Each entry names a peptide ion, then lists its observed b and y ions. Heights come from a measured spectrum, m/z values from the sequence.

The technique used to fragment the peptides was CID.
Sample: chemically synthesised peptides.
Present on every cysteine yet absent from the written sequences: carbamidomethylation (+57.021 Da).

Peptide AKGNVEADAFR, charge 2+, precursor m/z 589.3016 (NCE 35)
x: 175.1190; intensity: 0.02; annotation: y(1) | x: 200.1394; intensity: 0.10; annotation: b(2) | x: 257.1608; intensity: 0.02; annotation: b(3) |
x: 322.1874; intensity: 0.03; annotation: y(2) | x: 354.6692; intensity: 0.01; annotation: y(6)²⁺ | x: 371.2037; intensity: 0.03; annotation: b(4) |
x: 393.2245; intensity: 0.40; annotation: y(3) | x: 470.2722; intensity: 0.13; annotation: b(5) | x: 508.2514; intensity: 0.09; annotation: y(4) |
x: 553.7831; intensity: 0.23; annotation: y(10)²⁺ | x: 579.2885; intensity: 0.23; annotation: y(5) | x: 599.3148; intensity: 0.03; annotation: b(6) |
x: 670.3519; intensity: 0.03; annotation: b(7) | x: 708.3311; intensity: 0.62; annotation: y(6) | x: 785.3788; intensity: 0.26; annotation: b(8) |
x: 807.3995; intensity: 0.21; annotation: y(7) | x: 856.4159; intensity: 0.02; annotation: b(9) | x: 921.4424; intensity: 0.13; annotation: y(8) |
x: 978.4639; intensity: 1.00; annotation: y(9) | x: 1003.4843; intensity: 0.05; annotation: b(10)

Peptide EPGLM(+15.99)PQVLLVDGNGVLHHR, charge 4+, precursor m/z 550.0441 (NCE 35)
x: 156.5926; intensity: 0.01; annotation: y(2)²⁺ | x: 175.1190; intensity: 0.08; annotation: y(1) | x: 221.1346; intensity: 0.02; annotation: y(5)³⁺ |
x: 225.1220; intensity: 0.04; annotation: y(3)²⁺ | x: 227.1026; intensity: 0.12; annotation: b(2) | x: 240.1418; intensity: 0.02; annotation: y(6)³⁺ |
x: 284.1241; intensity: 0.04; annotation: b(3) | x: 297.1632; intensity: 0.03; annotation: y(8)³⁺ | x: 312.1779; intensity: 0.10; annotation: y(2) |
x: 331.1983; intensity: 0.03; annotation: y(5)²⁺ | x: 359.7090; intensity: 0.05; annotation: y(6)²⁺ | x: 368.5284; intensity: 0.12; annotation: y(10)³⁺ |
x: 397.2082; intensity: 0.08; annotation: b(4) | x: 406.2230; intensity: 0.13; annotation: y(11)³⁺ | x: 416.7305; intensity: 0.09; annotation: y(7)²⁺ |
x: 443.9177; intensity: 0.40; annotation: y(12)³⁺ | x: 445.2412; intensity: 0.25; annotation: y(8)²⁺ | x: 449.2368; intensity: 0.13; annotation: y(3) |
x: 476.9405; intensity: 0.11; annotation: y(13)³⁺ | x: 502.7547; intensity: 0.74; annotation: y(9)²⁺ | x: 544.2436; intensity: 0.43; annotation: b(5) |
x: 562.3209; intensity: 0.11; annotation: y(4) | x: 600.9894; intensity: 0.29; annotation: y(16)³⁺ | x: 608.8309; intensity: 1.00; annotation: y(11)²⁺ |
x: 638.6841; intensity: 0.07; annotation: y(17)³⁺ | x: 641.2963; intensity: 0.15; annotation: b(6) | x: 657.6913; intensity: 0.29; annotation: y(18)³⁺ |
x: 661.3893; intensity: 0.11; annotation: y(5) | x: 665.3729; intensity: 0.42; annotation: y(12)²⁺ | x: 675.0192; intensity: 0.09; annotation: b(19)³⁺ |
x: 690.0422; intensity: 0.21; annotation: y(19)³⁺ | x: 714.9072; intensity: 0.08; annotation: y(13)²⁺ | x: 718.4107; intensity: 0.21; annotation: y(6) |
x: 769.3549; intensity: 0.08; annotation: b(7) | x: 778.9364; intensity: 0.03; annotation: y(14)²⁺ | x: 827.4628; intensity: 0.08; annotation: y(15)²⁺ |
x: 832.4537; intensity: 0.02; annotation: y(7) | x: 868.4233; intensity: 0.16; annotation: b(8) | x: 889.4751; intensity: 0.02; annotation: y(8) |
x: 900.9805; intensity: 0.01; annotation: y(16)²⁺ | x: 943.4957; intensity: 0.01; annotation: b(18)²⁺ | x: 981.5074; intensity: 0.08; annotation: b(9) |
x: 1094.5914; intensity: 0.02; annotation: b(10)

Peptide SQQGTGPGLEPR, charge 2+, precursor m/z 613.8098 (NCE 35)
x: 175.1190; intensity: 0.02; annotation: y(1) | x: 216.0979; intensity: 0.26; annotation: b(2) | x: 272.1717; intensity: 0.98; annotation: y(2) |
x: 334.6899; intensity: 0.02; annotation: y(6)²⁺ | x: 344.1565; intensity: 0.17; annotation: b(3) | x: 401.1779; intensity: 0.87; annotation: b(4) |
x: 502.2256; intensity: 0.22; annotation: b(5) | x: 506.2645; intensity: 0.86; annotation: y(10)²⁺ | x: 514.2984; intensity: 0.09; annotation: y(4) |
x: 559.2471; intensity: 0.13; annotation: b(6) | x: 570.2938; intensity: 0.06; annotation: y(11)²⁺ | x: 571.3198; intensity: 0.05; annotation: y(5) |
x: 668.3726; intensity: 0.73; annotation: y(6) | x: 713.3213; intensity: 0.02; annotation: b(8) | x: 725.3940; intensity: 1.00; annotation: y(7) |
x: 826.4418; intensity: 0.57; annotation: y(8) | x: 883.4632; intensity: 0.92; annotation: y(9) | x: 955.4479; intensity: 0.41; annotation: b(10) |
x: 1011.5218; intensity: 0.69; annotation: y(10) | x: 1052.5007; intensity: 0.01; annotation: b(11)

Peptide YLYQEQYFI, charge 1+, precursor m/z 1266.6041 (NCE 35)
x: 440.2180; intensity: 0.02; annotation: b(3) | x: 568.2766; intensity: 0.07; annotation: b(4) | x: 570.2922; intensity: 0.02; annotation: y(4) |
x: 697.3192; intensity: 0.15; annotation: b(5) | x: 699.3348; intensity: 0.03; annotation: y(5) | x: 825.3777; intensity: 0.30; annotation: b(6) |
x: 827.3934; intensity: 0.08; annotation: y(6) | x: 988.4411; intensity: 0.83; annotation: b(7) | x: 990.4567; intensity: 0.12; annotation: y(7) |
x: 1135.5095; intensity: 1.00; annotation: b(8)

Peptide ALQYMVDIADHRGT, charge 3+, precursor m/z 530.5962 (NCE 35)
x: 185.1284; intensity: 0.08; annotation: b(2) | x: 313.1870; intensity: 0.07; annotation: b(3) | x: 385.2012; intensity: 0.04; annotation: y(7)²⁺ |
x: 442.7147; intensity: 0.06; annotation: y(8)²⁺ | x: 476.2504; intensity: 0.03; annotation: b(4) | x: 492.2489; intensity: 0.10; annotation: y(9)²⁺ |
x: 557.7691; intensity: 0.11; annotation: y(10)²⁺ | x: 607.2908; intensity: 0.02; annotation: b(5) | x: 639.3008; intensity: 0.62; annotation: y(11)²⁺ |
x: 703.3301; intensity: 1.00; annotation: y(12)²⁺ | x: 759.8721; intensity: 0.02; annotation: y(13)²⁺